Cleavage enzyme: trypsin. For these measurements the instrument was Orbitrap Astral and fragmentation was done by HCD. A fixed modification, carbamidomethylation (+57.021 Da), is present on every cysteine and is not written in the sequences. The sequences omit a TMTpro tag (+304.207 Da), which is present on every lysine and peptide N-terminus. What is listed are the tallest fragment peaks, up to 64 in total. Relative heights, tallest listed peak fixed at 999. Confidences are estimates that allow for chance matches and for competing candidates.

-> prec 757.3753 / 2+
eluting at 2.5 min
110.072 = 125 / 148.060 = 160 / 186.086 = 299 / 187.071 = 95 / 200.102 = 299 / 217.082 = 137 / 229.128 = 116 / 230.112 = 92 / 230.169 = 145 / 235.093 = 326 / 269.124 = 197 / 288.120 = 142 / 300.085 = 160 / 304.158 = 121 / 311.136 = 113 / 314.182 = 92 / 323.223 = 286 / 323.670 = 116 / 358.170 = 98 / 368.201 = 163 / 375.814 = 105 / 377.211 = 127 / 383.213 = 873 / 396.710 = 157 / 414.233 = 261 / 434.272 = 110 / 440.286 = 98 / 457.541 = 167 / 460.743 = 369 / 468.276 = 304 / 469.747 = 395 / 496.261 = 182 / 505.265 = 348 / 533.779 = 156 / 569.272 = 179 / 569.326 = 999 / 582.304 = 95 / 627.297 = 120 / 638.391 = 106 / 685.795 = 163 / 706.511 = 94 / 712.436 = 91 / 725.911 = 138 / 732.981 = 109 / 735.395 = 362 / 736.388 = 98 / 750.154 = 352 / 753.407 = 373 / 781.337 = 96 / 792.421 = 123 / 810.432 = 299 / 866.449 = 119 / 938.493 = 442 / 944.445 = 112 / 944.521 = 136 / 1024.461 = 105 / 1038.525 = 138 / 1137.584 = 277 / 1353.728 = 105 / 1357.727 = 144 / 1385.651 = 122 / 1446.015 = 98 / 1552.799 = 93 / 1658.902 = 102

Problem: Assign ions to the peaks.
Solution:
- 148.060: y1 +E
- 235.093: y2 +S
- 468.276: b1 +Y
- 569.326: b2 +T
- 753.407: b4 +PS
- 810.432: b5 +G
- 938.493: b6 +Q
- 1137.584: b9 +AGA
- 217.082: y2-H2O
- 288.120: y3-H2O
- 735.395: b4-H2O
- 792.421: b5-H2O
- 440.286: a1
- 200.102: internal AGA
- 230.112: internal AAS

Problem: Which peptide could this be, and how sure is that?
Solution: YTPSGQAGAAASE
Estimated probability: 0.99
Close rivals: n/a

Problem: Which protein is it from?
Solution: Fructose-bisphosphate aldolase A (ALDOA, P04075), residues 343 to 355.